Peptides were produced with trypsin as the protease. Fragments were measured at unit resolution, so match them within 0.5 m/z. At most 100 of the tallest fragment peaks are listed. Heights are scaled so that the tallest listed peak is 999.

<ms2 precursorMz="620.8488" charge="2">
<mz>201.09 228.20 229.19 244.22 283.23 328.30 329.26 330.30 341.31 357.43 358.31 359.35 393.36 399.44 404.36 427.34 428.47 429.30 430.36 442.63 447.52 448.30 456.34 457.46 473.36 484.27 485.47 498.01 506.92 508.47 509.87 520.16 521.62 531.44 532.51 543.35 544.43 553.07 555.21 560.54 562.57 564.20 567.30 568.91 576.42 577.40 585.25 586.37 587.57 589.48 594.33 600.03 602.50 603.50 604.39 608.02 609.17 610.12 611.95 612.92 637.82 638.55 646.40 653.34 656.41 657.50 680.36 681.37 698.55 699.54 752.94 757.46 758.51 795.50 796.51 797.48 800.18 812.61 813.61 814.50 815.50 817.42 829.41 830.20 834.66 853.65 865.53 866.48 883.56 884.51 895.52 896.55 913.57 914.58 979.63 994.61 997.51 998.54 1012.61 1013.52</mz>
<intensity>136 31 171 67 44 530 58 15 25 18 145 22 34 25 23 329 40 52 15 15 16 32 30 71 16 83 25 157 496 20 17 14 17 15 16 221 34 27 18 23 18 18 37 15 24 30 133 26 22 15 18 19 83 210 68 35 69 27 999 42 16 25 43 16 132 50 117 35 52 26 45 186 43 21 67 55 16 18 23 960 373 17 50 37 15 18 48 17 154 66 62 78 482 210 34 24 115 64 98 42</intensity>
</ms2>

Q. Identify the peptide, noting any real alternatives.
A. DIVVGTINANPK (very high, 99%)

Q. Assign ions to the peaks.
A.
- 201.09: a2
- 229.19: b2
- 244.22: y2
- 328.30: b3
- 341.31: y3-NH3
- 358.31: y3
- 359.35: y3 isotope
- 427.34: b4
- 428.47: b4 isotope
- 429.30: y4
- 430.36: y4 isotope
- 456.34: a5
- 484.27: b5
- 485.47: b5 isotope
- 498.01: y10-H2O++
- 506.92: y10++
- 543.35: y5
- 544.43: y5 isotope
- 567.30: b6-H2O
- 585.25: b6
- 586.37: b6 isotope
- 611.95: p-H2O++
- 656.41: y6
- 657.50: y6 isotope
- 680.36: b7-H2O
- 681.37: b7-H2O isotope
- 698.55: b7
- 699.54: b7 isotope
- 757.46: y7
- 758.51: y7 isotope
- 795.50: b8-NH3
- 796.51: y8-H2O
- 814.50: y8
- 815.50: y8 isotope
- 865.53: b9-H2O
- 883.56: b9
- 884.51: b9 isotope
- 895.52: y9-H2O
- 896.55: y9-NH3
- 913.57: y9
- 914.58: y9 isotope
- 979.63: b10-H2O
- 994.61: y10-H2O
- 997.51: b10
- 998.54: b10 isotope
- 1012.61: y10
- 1013.52: y10 isotope

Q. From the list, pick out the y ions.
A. y2, y3, y4, y5, y6, y7, y8, y9 and y10.

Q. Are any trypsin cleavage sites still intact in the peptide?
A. None.

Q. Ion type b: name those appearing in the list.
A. b2, b3, b4, b5, b6, b7, b9 and b10.

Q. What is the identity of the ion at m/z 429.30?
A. m/z 429.30 is y4: the last 4 residues (ANPK), charge 1+.